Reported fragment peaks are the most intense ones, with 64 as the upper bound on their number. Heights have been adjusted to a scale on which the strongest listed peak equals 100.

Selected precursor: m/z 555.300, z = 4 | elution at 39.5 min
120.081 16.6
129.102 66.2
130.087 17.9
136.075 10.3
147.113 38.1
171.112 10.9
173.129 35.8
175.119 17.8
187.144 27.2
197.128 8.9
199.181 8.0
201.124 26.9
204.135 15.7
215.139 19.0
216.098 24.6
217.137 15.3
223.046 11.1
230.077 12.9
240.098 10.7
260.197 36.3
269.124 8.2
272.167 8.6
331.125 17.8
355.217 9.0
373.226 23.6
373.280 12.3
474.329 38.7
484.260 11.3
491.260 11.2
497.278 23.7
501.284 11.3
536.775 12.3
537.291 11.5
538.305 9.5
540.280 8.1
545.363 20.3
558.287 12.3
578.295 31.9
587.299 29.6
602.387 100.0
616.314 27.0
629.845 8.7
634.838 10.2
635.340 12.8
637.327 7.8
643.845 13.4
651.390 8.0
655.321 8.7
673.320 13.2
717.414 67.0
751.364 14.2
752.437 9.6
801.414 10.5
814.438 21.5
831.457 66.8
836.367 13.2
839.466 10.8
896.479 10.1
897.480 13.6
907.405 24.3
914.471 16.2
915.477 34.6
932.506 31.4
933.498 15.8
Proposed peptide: KMIQDGKGDVTITNDGATILK, probability 99%
PTMs: none
Molecular formula: C94H164N26O33S
Matched intensity: 72%
Bonds covered: 14 of 20
Protein match: T-complex protein 1 subunit delta (CCT4, P50991)
Position in protein: 59-79
Protein's organism: Homo sapiens
Labelled peaks: 602.387 [y6] | 717.414 [y7] | 831.457 [y8] | 129.102 [y1-H2O] | 474.329 [y4] | 147.113 [y1] | 260.197 [y2] | 173.129 [int(VT-CO)] | 915.477 [y9-NH3] | 578.295 [b11-H2O²⁺] | 932.506 [y9] | 587.299 [b11²⁺] | 187.144 [y3²⁺] | 616.314 [b5] | 201.124 [int(VT)] | 216.098 [int(TN)] | 373.226 [b3] | 814.438 [y8-NH3] | 545.363 [y5] | 215.139 [int(TI)] | 130.087 [y1-NH3] | 331.125 [int(TND)] | 914.471 [y18-H2O²⁺] | 643.845 [b12²⁺] | 230.077 [int(ND)] | 635.340 [b12-H2O²⁺ iso1] | 373.280 [y3] | 536.775 [b10²⁺] | 501.284 [b4] | 484.260 [b4-NH3] | 634.838 [b12-H2O²⁺] | 355.217 [b3-H2O] | 197.128 [int(TI-H2O)] | 655.321 [b6-H2O]

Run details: Sample origin: Homo sapiens. Fragmentation | HCD.